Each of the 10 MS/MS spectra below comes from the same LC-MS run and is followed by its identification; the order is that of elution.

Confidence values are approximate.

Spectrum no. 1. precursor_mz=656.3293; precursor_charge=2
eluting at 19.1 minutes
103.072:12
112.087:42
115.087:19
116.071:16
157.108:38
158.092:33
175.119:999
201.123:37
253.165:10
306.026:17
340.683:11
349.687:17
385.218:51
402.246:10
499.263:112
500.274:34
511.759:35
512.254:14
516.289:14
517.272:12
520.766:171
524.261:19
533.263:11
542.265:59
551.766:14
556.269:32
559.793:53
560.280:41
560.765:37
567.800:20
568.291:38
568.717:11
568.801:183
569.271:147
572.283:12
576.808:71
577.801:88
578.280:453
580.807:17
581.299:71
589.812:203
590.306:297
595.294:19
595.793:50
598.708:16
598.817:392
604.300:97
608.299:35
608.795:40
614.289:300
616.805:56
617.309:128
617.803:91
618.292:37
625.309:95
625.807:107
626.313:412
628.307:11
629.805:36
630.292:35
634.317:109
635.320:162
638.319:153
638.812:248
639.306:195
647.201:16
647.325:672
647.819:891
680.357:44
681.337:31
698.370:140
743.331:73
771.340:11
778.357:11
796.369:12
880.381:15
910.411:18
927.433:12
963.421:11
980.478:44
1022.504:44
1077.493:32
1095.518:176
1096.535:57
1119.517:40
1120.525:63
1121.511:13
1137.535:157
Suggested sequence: DLRNDEHTRR
Confidence: 0.99
What each peak is: 112.09 immonium R-NH3; 157.11 y1-H2O; 158.09 y1-NH3; 175.12 y1; 201.12 a2; 340.68 y5-H2O++; 349.69 y5++; 385.22 b3; 499.26 b4; 533.26 y8-H2O++; 542.27 y8++; 560.77 b9-NH3++; 569.27 b9++; 589.81 y9-H2O++; 590.31 y9-NH3++; 598.82 y9++; 614.29 b5; 647.33 precursor-H2O++; 647.82 precursor-NH3++; 680.36 y5-H2O; 681.34 y5-NH3; 698.37 y5; 743.33 b6; 796.37 y6-NH3; 880.38 b7; 910.41 y7-NH3; 927.43 y7; 963.42 b8-H2O; 1119.52 b9-H2O; 1120.53 b9-NH3; 1137.54 b9

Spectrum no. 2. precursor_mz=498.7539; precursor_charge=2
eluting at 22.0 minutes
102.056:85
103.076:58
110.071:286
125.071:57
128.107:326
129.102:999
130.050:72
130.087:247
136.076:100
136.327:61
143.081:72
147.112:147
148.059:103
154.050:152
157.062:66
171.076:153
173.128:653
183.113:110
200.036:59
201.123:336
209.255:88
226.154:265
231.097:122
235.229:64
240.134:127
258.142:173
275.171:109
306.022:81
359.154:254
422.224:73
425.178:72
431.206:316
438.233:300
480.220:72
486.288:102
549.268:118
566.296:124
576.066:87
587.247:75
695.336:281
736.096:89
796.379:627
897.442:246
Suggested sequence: VTTEQYQK
Confidence: 0.99
What each peak is: 102.06 immonium E; 129.10 y1-H2O; 130.09 y1-NH3; 136.08 immonium Y; 147.11 y1; 173.13 a2; 183.11 b2-H2O; 201.12 b2; 231.10 int(TE); 258.14 y2-NH3; 275.17 y2; 359.15 int(TEQ); 431.21 b4; 438.23 y3; 549.27 y4-NH3; 566.30 y4; 695.34 y5; 796.38 y6; 897.44 y7

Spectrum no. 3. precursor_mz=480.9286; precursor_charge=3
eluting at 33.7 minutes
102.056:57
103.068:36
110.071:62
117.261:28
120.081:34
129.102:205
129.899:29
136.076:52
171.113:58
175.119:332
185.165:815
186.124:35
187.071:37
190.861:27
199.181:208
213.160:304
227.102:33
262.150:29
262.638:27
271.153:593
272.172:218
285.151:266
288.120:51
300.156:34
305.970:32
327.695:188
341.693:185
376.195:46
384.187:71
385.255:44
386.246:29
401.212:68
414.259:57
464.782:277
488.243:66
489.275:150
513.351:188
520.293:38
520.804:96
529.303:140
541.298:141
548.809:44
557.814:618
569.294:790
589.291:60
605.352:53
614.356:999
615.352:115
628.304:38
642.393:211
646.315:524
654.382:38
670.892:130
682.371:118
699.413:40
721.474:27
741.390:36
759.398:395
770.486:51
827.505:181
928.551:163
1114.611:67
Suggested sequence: FRQHLLGTSPER
Confidence: 0.99
What each peak is: 102.06 immonium E; 110.07 immonium H; 120.08 immonium F; 175.12 y1; 285.15 b4++; 341.69 b5++; 384.19 y3-NH3; 401.21 y3; 488.24 y4; 541.30 a4; 569.29 b4; 589.29 y5; 628.30 y6-H2O; 646.32 y6; 654.38 a5; 682.37 b5; 741.39 y7-H2O; 759.40 y7
Probably co-isolated: VLLGETGKEKLPR (3+), giving 213.16 b2; 272.17 y2; 385.26 y3; 513.35 y4; 642.39 y5; 770.49 y6; 827.51 y7; 928.55 y8

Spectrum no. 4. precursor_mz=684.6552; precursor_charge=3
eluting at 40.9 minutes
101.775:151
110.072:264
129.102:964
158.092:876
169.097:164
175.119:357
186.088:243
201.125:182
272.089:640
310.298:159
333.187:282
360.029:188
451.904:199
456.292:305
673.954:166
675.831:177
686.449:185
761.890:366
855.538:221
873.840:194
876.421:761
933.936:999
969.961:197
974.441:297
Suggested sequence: NADNDWFRLESNKEGTR
Confidence: 0.90
What each peak is: 158.09 a2; 175.12 y1; 186.09 b2; 333.19 y3; 761.89 y12++; 876.42 y14++; 933.94 y15++

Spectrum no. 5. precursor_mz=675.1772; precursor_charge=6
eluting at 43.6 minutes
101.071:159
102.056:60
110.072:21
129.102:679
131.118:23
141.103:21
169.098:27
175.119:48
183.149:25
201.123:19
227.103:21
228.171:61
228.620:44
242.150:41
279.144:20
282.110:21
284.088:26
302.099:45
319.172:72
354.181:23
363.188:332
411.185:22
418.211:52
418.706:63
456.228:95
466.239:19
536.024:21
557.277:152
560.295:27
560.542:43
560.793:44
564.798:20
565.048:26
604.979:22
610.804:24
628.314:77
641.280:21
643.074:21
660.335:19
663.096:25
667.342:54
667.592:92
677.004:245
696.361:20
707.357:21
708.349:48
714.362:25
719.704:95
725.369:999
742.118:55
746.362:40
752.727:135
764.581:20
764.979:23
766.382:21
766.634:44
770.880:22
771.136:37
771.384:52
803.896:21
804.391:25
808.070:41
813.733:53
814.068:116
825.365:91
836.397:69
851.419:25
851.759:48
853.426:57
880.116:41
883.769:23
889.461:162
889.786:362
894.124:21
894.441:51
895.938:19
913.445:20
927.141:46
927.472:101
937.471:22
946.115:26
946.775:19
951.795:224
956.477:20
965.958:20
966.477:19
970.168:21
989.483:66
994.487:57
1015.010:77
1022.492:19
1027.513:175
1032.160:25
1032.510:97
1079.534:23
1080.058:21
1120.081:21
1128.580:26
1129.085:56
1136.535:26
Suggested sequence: VKTDRPLPENPYHSRPRPDPSPEIEGDLQPATHGSR
Confidence: 0.90
What each peak is: 101.07 immonium Q; 102.06 immonium E; 110.07 immonium H; 141.10 int(PA-CO); 169.10 int(PA); 175.12 y1; 227.10 int(PE); 228.17 b2; 228.62 y4++; 242.15 int(LQ); 279.14 y5++; 284.09 int(EGD-H2O); 302.10 int(EGD); 319.17 y3; 354.18 y7-H2O++; 363.19 y7++; 411.19 int(PSPE); 418.21 y8-H2O++; 418.71 y8-NH3++; 456.23 y4; 466.24 int(PRPD); 557.28 y5; 628.31 y6; 641.28 int(PEIEGD); 707.36 y7-H2O; 708.35 y7-NH3; 725.37 y7; 746.36 y14-H2O++; 752.73 b19+++; 803.90 y15++; 804.39 y15++ M+1; 836.40 y8-NH3; 853.43 y8; 889.46 b23+++; 895.94 y17++; 927.14 b24+++; 927.47 b24+++ M+1; 970.17 b25+++; 1027.51 b27+++; 1079.53 y29+++; 1120.08 b19-NH3++; 1128.58 b19++; 1129.09 b19++ M+1

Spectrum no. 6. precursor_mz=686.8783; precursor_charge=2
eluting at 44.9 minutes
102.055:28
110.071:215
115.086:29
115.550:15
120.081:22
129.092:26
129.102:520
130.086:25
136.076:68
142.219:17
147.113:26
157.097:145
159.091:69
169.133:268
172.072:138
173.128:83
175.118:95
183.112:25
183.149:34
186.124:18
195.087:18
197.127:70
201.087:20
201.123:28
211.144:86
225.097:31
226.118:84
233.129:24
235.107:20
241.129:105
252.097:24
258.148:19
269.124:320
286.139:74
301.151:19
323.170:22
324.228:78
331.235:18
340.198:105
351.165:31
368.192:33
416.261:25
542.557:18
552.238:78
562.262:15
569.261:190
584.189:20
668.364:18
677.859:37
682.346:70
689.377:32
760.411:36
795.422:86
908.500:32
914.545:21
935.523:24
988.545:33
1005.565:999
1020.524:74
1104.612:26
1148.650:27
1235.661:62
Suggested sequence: GNPVPILIPC(cam)HR
Confidence: 0.99
What each peak is: 110.07 immonium H; 169.13 int(PV-CO); 172.07 b2; 175.12 y1; 183.15 int(PI-CO); 197.13 int(PV); 211.14 int(PI); 241.13 a3; 252.10 b3-NH3; 269.12 b3; 324.23 int(PIL); 340.20 a4; 351.17 b4-NH3; 368.19 b4; 552.24 y4-NH3; 569.26 y4; 682.35 y5; 795.42 y6; 908.50 y7; 988.55 y8-NH3; 1005.57 y8

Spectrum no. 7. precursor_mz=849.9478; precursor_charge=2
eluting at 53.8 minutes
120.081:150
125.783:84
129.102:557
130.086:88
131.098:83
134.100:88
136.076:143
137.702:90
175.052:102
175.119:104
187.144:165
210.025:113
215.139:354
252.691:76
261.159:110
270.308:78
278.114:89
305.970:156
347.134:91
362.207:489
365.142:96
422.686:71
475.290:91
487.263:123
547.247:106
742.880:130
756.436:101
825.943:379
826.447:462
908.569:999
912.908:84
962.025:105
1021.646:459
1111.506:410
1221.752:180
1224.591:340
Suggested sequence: TIFIISMYKDSQPR
Confidence: 0.90
What each peak is: 120.08 immonium F; 136.08 immonium Y; 175.12 y1; 187.14 a2; 215.14 b2; 362.21 b3; 475.29 b4; 487.26 y4; 742.88 y12++; 1111.51 y9; 1224.59 y10

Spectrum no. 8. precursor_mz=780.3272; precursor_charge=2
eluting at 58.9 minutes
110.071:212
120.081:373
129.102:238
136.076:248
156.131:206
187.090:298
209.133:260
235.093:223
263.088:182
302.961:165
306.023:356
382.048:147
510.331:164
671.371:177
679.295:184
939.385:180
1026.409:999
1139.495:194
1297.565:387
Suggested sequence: MMSAISC(cam)WMESAR
Confidence: 0.90
What each peak is: 235.09 a2; 263.09 b2; 939.39 y7; 1026.41 y8; 1139.50 y9; 1297.57 y11

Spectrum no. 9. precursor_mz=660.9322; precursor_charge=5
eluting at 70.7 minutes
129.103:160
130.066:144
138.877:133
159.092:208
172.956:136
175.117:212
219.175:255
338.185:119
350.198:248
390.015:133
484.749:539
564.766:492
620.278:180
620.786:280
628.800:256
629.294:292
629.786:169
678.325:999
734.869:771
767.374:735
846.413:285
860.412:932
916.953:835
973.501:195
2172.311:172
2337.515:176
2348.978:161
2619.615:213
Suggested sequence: KYDEELEERLVEWIIVQC(cam)GPDVGRPDR
Confidence: 0.90
What each peak is: 159.09 immonium W; 175.12 y1; 350.20 y6++; 484.75 y9++; 564.77 y10++; 620.28 y11-NH3++; 628.80 y11++; 678.33 y12++; 734.87 y13++; 767.37 b12++; 860.41 b13++; 916.95 b14++; 973.50 b15++

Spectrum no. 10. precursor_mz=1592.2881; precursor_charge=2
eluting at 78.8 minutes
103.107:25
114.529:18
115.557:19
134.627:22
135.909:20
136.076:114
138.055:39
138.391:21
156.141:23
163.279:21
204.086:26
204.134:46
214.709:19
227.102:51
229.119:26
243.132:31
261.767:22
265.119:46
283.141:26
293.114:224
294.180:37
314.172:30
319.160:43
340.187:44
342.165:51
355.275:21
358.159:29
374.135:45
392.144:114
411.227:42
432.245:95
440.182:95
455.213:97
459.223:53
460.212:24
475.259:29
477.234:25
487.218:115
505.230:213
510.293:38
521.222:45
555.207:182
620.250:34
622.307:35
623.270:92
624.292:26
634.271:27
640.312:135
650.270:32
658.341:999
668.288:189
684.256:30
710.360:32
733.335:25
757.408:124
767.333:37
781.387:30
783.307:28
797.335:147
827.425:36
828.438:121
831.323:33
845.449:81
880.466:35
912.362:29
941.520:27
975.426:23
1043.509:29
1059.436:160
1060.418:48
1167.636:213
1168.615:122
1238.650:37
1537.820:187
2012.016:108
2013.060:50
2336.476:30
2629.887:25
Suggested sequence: YEFDIEFDIPITYPTTAPEIAVPELDGK
Confidence: 0.99
What each peak is: 136.08 immonium Y; 204.13 y2; 227.10 int(PE); 229.12 int(DI); 243.13 int(IE); 265.12 a2; 293.11 b2; 314.17 int(EIA); 319.16 y3; 340.19 int(PEI); 358.16 int(DIE); 374.14 int(EFD-H2O); 392.14 int(EFD); 432.25 y4; 440.18 b3; 455.21 int(PELD); 505.23 int(EFDI); 510.29 int(PEIAV); 555.21 b4; 650.27 b5-H2O; 658.34 y6; 668.29 b5; 757.41 y7; 797.34 b6; 828.44 y8; 941.52 y9; 1059.44 b8; 1167.64 y11; 1238.65 y12; 1537.82 y15

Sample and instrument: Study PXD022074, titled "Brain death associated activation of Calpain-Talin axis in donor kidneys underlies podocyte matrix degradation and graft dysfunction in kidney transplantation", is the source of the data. Source species: Homo sapiens. Experimental condition: run type: fraction series; material: kidney cortex biopsy, pooled; fraction: gel slice 20. Cleaved with trypsin. The experiment used Q Exactive HF as its mass spectrometer.